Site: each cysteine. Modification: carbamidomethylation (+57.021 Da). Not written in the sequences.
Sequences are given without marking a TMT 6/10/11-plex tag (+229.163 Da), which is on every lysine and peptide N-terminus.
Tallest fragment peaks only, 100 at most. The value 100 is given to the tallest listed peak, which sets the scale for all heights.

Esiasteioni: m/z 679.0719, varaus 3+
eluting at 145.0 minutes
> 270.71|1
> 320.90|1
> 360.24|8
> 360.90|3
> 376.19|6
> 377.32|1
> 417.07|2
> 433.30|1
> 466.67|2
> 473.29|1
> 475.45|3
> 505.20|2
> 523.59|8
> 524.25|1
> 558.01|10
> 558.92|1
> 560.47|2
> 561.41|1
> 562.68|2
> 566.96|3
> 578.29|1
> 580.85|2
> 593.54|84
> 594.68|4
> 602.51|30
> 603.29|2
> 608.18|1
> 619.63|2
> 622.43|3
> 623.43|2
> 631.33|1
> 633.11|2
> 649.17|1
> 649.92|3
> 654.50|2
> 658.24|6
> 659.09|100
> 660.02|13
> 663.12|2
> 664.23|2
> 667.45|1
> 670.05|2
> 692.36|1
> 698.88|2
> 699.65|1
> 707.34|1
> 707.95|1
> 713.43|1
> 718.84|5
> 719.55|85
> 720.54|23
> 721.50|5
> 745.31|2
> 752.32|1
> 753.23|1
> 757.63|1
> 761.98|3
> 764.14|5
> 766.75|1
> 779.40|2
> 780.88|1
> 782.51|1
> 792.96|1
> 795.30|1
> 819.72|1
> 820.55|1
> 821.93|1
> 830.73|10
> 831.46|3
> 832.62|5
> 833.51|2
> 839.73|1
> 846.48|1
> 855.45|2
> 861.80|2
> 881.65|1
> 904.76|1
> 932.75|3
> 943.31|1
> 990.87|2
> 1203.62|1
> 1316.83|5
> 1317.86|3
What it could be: {"ANFQEIISALPFVK": "secure"}
PTMs: only the fixed ones
Molecular formula: C91[13C]8H157N19[15N]2O24
Intensity explained: 77%
Backbone bonds with an ion: 8 of 13
Protein match: Protein TANC1 (TANC1, Q9C0D5)
Location: 631-644
Taxon: Homo sapiens
Fragment annotation: 659.09 b10^2+, 719.55 y4, 593.54 b9-H2O^2+, 602.51 b9^2+, 720.54 y4 13C, 558.01 b8-H2O^2+, 830.73 b13^2+, 360.24 y4^2+, 523.59 b7^2+, 376.19 y1, 832.62 y5, 1316.83 b10, 1317.86 b10 13C, 566.96 b8^2+, 475.45 y2, 649.92 b10-H2O^2+, 622.43 y3, 932.75 b6, 833.51 y5 13C, 417.07 y5^2+, 377.32 y1 13C

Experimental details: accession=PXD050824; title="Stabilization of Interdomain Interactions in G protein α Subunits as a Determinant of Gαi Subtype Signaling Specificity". Taxon: Homo sapiens. Digest: trypsin. Instrument: Orbitrap Fusion; fragmentation: CID. Expect fragment mass errors of up to 0.5 m/z.